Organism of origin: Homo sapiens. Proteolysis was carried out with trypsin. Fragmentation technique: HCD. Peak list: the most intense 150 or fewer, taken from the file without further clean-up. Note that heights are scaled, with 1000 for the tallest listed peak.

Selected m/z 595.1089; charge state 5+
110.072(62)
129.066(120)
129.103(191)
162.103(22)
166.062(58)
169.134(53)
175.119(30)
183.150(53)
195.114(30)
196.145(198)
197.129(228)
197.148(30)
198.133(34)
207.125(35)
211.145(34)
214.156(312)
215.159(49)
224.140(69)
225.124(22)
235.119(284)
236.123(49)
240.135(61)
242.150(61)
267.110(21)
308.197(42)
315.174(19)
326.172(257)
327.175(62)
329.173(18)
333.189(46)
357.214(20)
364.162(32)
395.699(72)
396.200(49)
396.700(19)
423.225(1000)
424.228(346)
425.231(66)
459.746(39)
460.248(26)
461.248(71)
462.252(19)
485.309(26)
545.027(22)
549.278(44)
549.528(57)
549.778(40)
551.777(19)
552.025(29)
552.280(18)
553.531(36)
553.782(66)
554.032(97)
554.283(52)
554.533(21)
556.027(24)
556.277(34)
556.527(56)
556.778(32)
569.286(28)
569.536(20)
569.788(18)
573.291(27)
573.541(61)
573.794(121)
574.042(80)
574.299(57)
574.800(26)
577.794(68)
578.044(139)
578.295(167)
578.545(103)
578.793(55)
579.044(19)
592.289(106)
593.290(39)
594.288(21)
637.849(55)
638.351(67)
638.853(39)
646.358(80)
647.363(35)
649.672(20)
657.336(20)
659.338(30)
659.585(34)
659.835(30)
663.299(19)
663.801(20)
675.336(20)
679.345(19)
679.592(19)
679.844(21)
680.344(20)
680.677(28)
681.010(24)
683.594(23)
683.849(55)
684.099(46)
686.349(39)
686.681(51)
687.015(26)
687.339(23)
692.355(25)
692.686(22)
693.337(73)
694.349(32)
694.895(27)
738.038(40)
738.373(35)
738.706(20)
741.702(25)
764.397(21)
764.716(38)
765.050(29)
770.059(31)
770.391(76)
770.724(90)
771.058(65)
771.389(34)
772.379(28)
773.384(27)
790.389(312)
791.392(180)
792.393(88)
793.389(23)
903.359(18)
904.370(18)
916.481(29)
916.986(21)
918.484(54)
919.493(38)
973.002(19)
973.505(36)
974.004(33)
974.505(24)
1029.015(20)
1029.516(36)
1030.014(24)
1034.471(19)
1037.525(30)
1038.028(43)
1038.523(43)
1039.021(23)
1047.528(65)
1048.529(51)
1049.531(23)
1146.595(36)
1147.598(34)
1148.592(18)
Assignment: QIPPLDPHENGNNGTIKVEKPTMQASR
ID confidence: 0.99
Modified residues: none | Molecular formula: C126H207N39O42S | Bonds covered: 14 of 26 | Protein's organism: Homo sapiens | Measured neutral mass: 2970.508 Da
Identified fragments:
* 175.119 = y1 +R
* 333.189 = y3 +AS
* 461.248 = y4 +Q
* 592.289 = y5 +M
* 693.337 = y6 +T
* 790.389 = y7 +P
* 395.699 = y7++
* 918.484 = y8 +K
* 459.746 = y8++
* 1047.528 = y9 +E
* 1146.595 = y10 +V
* 637.849 = y11++ +K
* 973.002 = y18++
* 1037.525 = y19++ +E
* 770.059 = y21+++ +PH
* 242.150 = b2 +QI
* 772.379 = y7-H2O
* 1029.516 = y9-H2O
* 1029.015 = y19-NH3++
* 224.140 = b2-H2O
* 225.124 = b2-NH3
* 646.358 = b6-H2O
* 214.156 = a2
* 308.197 = int(IPP)
* 326.172 = int(PLD)
* 357.214 = int(KVE)
* 364.162 = int(PHE)
* 423.225 = int(PPLD)
* 485.309 = int(KVEK)
* 657.336 = int(PPLDPH)
* 110.072 = H immonium
* 215.159 = a2 iso1
* 327.175 = int(PLD) iso1
* 396.200 = y7++ iso1
* 396.700 = y7++ iso2
* 424.228 = int(PPLD) iso1
* 425.231 = int(PPLD) iso2
* 460.248 = y8++ iso1
* 462.252 = y4 iso1
* 593.290 = y5 iso1
* 594.288 = y5 iso2
* 638.351 = y11++ iso1
* 638.853 = y11++ iso2
* 647.363 = b6-H2O iso1
* 770.391 = y21+++ iso1
* 770.724 = y21+++ iso2
* 771.058 = y21+++ iso3
* 773.384 = y7-H2O iso1
* 791.392 = y7 iso1
* 792.393 = y7 iso2
* 793.389 = y7 iso3
* 919.493 = y8 iso1
* 973.505 = y18++ iso1
* 974.004 = y18++ iso2
* 974.505 = y18++ iso3
* 1038.028 = y19++ iso1
* 1038.523 = y19++ iso2
* 1039.021 = y19++ iso3
* 1048.529 = y9 iso1
* 1049.531 = y9 iso2
* 1147.598 = y10 iso1
* 1148.592 = y10 iso2